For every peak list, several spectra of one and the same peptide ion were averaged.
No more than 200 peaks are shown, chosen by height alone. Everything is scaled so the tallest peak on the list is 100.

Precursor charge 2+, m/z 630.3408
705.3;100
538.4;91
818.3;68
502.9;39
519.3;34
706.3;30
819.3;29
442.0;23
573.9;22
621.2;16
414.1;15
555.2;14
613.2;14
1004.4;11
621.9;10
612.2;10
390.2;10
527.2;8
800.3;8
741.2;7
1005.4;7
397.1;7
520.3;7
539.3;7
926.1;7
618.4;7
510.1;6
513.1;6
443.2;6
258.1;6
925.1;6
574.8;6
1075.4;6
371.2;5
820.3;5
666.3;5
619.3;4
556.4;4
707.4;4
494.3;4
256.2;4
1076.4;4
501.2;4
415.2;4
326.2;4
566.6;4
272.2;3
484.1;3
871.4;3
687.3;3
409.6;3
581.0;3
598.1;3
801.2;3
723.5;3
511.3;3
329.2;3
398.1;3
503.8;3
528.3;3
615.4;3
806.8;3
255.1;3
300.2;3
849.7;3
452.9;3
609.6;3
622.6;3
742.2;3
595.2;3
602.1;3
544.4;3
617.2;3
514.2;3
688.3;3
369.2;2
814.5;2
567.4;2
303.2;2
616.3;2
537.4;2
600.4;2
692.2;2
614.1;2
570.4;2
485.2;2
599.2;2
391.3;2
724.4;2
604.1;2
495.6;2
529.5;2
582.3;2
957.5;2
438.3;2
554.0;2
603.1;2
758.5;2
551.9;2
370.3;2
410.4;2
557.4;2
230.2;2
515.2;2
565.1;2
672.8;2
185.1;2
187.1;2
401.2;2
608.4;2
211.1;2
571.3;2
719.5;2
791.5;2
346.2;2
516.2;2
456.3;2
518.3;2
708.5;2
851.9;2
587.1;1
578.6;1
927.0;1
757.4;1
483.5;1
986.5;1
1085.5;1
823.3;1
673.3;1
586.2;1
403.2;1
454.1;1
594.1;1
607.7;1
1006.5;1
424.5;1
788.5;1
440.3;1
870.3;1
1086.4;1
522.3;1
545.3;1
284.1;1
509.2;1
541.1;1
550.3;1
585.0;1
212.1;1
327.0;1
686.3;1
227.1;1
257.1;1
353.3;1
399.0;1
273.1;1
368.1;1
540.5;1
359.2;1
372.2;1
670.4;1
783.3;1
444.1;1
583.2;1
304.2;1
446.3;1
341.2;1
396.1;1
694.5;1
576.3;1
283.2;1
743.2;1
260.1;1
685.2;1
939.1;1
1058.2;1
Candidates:
1. LAAWIADESKR: 0.99
Modified residues: none
Elemental formula: C56H90N16O17
Monoisotopic mass: 1258.6670 Da
Matched intensity: 62%
Protein match: 2',3'-cyclic-nucleotide 2'-phosphodiesterase/3'-nucleotidase (cpdB, P08331)
Position in protein: 571-581
Peak annotations:
* 256.2 = b3+
* 303.2 = y2+
* 390.2 = y3+
* 391.3 = y3+ 13C
* 414.1 = a4+
* 442.0 = b4+
* 501.2 = y4-H2O+
* 502.9 = y8++
* 519.3 = y4+
* 520.3 = y4+ 13C
* 527.2 = a5+
* 538.4 = y9++
* 555.2 = b5+
* 573.9 = y10++
* 617.2 = y5-NH3+
* 621.2 = p-H2O++
* 687.3 = y6-H2O+
* 705.3 = y6+
* 706.3 = y6+ 13C
* 741.2 = b7+
* 742.2 = b7+ 13C
* 800.3 = y7-H2O+
* 801.2 = y7-H2O+ 13C
* 818.3 = y7+
* 819.3 = y7+ 13C
* 1004.4 = y8+
* 1005.4 = y8+ 13C
* 1075.4 = y9+
* 1076.4 = y9+ 13C

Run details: Sample species: Escherichia coli. Peptides were fragmented with CID. Low-resolution MS/MS; allow 0.5 m/z on fragment masses.